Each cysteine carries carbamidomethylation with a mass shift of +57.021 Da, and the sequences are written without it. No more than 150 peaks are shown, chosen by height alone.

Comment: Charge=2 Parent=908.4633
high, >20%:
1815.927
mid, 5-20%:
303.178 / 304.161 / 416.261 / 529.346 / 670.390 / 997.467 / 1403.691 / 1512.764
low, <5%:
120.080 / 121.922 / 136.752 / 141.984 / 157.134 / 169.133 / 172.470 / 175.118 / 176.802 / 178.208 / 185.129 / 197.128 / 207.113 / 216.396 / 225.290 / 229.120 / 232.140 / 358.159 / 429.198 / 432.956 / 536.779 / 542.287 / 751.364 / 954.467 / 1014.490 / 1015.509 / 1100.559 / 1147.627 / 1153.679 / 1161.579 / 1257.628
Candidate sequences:
* AIIDELFPAAAERDER - 90%
Modified residues: none | Chemical formula: C79H126N22O27 | Error: -2.3 ppm | Matched intensity: 74% | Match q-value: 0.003 | Species: Trichoplusia ni | Neutral mass: 1814.912 Da
Assignments: precursor at 1815.927 | y2 at 304.161 | b14 at 1512.764 | y12 at 1403.691 | y9-NH3 at 997.467 | y9 at 1014.490 | b5 at 542.287 | y1 at 175.118 | b2 at 185.129 | a2 at 157.134 | internal-IDE at 358.159 | y10 at 1161.579 | y11-NH3 at 1257.628 | y13-NH3++ at 751.364 | imm F at 120.080

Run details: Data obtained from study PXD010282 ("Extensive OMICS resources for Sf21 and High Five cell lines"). The study's record names Spodoptera frugiperda and Trichoplusia ni. The sample: strain: High Five; material: cells; extract: tryptic peptides, high pH reversed-phase prefractionated; method: MaxQuant Andromeda peak list, HCD FTMS. The digesting enzyme was trypsin. Processing: isotope clusters collapsed and converted to charge 1; other peaks left as measured.